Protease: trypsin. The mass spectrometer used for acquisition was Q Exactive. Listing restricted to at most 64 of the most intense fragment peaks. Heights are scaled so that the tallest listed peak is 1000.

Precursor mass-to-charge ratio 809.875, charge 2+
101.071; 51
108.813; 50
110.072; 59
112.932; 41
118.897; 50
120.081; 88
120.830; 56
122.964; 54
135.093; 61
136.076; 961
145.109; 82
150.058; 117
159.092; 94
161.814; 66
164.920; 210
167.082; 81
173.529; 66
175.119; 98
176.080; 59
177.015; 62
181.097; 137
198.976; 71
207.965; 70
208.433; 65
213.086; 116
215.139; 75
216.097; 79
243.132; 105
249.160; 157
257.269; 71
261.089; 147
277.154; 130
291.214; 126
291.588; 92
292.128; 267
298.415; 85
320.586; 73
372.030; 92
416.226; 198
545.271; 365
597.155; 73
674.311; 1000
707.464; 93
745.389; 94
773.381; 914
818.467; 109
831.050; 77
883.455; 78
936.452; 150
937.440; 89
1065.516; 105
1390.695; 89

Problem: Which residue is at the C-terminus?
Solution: Methionine [M].

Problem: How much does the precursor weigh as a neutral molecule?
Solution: Mass (neutral) 1617.735 Da, computed as (m/z − 1.00728) × 2.

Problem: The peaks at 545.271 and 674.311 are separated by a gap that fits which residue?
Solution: The spacing of 129.040 matches glutamate (E), whose residue mass is 129.043.

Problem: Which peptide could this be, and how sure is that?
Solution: (itraq4)-AEAEEVYQYLEM
Reliability: very high, 99%
Other candidates: none found

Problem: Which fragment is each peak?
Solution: 150.06 y1 | 416.23 b3 | 545.27 b4 | 674.31 b5 | 773.38 b6 | 936.45 b7 | 261.09 y2-H2O | 745.39 a6 | 215.14 internal-LE-CO | 243.13 internal-LE | 249.16 internal-YL-CO | 277.15 internal-YL | 292.13 internal-YQ | 101.07 immonium Q | 136.08 immonium Y | 145.11 cleaved tag

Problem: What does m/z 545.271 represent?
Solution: m/z 545.271 is identified as b4, representing the first 4 residues (AEAE), charge 1+.